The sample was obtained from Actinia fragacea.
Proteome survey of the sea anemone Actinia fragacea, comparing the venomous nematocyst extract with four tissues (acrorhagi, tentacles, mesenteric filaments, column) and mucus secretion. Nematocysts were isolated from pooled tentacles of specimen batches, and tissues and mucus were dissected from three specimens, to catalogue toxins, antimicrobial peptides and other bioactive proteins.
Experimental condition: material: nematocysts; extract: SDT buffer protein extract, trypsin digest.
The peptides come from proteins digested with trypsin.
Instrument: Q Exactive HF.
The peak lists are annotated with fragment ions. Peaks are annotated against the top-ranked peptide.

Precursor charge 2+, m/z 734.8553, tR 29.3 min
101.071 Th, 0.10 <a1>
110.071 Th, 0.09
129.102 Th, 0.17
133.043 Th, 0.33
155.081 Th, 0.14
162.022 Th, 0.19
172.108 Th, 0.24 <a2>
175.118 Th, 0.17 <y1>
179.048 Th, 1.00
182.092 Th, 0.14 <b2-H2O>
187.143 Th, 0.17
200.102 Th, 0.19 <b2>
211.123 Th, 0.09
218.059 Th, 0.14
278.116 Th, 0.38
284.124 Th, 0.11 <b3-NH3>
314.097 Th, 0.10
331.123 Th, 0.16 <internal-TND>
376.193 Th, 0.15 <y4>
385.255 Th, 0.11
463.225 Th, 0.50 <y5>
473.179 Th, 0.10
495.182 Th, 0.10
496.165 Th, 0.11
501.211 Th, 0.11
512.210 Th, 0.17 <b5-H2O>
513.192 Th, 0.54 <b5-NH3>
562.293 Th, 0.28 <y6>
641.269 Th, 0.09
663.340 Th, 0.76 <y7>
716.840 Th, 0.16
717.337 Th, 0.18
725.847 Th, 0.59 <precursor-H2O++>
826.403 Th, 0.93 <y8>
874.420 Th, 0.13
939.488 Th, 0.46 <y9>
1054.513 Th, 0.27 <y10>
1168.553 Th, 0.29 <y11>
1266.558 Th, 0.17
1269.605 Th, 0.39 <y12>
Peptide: QATNDLYTVSGGSR
Match confidence: almost certain, 99%
Lower-ranked matches: none close
Modifications: none; Theoretical neutral mass: 1467.6954 Da; Error: +0.5 ppm; Bond coverage: 10 of 13; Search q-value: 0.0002; Observed mass: 1467.696 Da